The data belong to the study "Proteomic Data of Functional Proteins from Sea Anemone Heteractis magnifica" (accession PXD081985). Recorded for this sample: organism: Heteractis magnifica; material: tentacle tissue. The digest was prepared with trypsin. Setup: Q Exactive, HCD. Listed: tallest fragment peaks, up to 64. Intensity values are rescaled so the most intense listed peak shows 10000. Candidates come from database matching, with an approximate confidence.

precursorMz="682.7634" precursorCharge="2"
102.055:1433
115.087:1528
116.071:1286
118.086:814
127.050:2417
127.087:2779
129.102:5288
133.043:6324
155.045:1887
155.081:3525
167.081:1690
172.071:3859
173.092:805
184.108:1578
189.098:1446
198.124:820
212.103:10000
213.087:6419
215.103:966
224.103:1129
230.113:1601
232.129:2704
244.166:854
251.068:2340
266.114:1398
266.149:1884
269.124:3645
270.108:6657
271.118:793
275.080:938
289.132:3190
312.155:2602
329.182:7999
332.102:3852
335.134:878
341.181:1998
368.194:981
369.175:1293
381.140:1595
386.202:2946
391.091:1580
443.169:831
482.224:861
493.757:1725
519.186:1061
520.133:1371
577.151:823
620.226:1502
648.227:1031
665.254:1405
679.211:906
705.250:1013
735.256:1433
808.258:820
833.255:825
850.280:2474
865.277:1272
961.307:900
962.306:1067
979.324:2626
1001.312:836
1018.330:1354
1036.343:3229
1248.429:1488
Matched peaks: 102.055 immonium E, 118.086 y1, 133.043 immonium C(cam), 155.045 b2-NH3, 172.071 b2, 215.103 y2-NH3, 232.129 y2, 269.124 int. GPN, 312.155 y3-NH3, 329.182 y3, 332.102 b3, 368.194 y4-H2O, 369.175 y4-NH3, 386.202 y4, 391.091 int. C[Carbamidomethyl]DD, 443.169 b4-NH3, 519.186 int. KC[Carbamidomethyl]DD, 520.133 int. C[Carbamidomethyl]DDE, 620.226 b5, 735.256 b6, 833.255 b7-NH3, 850.280 b7, 961.307 b8-H2O, 962.306 b8-H2O iso1, 979.324 b8, 1018.330 b9-H2O, 1036.343 b9
Best hit: GNC[Carbamidomethyl]KC[Carbamidomethyl]DDEGPNV
Confidence: 99%
Mods: carbamidomethylation on C3 and carbamidomethylation on C5; Chemical formula: C51H81N17O23S2; Calculated mass: 1363.5133 Da; Precursor mass error: -0.7 ppm; Matched intensity: 44%; Bond coverage: 9 of 11; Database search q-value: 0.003; Precursor neutral mass: 1363.512 Da; Peptide ends: one end was not made by the enzyme; Order taken from the database: G1-N2, K4-C5